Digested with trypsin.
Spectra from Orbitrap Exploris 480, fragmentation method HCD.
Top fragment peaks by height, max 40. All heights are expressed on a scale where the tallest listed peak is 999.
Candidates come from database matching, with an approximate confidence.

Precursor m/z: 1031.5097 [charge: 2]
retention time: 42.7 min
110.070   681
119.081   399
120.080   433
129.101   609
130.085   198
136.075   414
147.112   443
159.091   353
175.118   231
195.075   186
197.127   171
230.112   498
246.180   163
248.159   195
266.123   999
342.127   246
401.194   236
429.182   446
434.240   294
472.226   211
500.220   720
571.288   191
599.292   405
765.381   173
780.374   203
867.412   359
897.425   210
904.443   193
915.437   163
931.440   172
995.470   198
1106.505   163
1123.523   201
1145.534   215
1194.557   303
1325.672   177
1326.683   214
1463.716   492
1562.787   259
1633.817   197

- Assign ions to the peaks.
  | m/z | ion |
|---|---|
| 110.07 | immonium H |
| 120.08 | immonium F |
| 129.10 | y1-H2O |
| 130.09 | y1-NH3 |
| 136.08 | immonium Y |
| 147.11 | y1 |
| 159.09 | immonium W |
| 248.16 | y2 |
| 266.12 | b3 |
| 429.18 | b4 |
| 434.24 | y3 |
| 472.23 | a5 |
| 500.22 | b5 |
| 599.29 | b6 |
| 904.44 | y7 |
| 931.44 | b9 |
| 1463.72 | y12 |
| 1562.79 | y13 |
| 1633.82 | y14 |

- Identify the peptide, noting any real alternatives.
  AGHYAVGQFNINNLEWTK - 0.99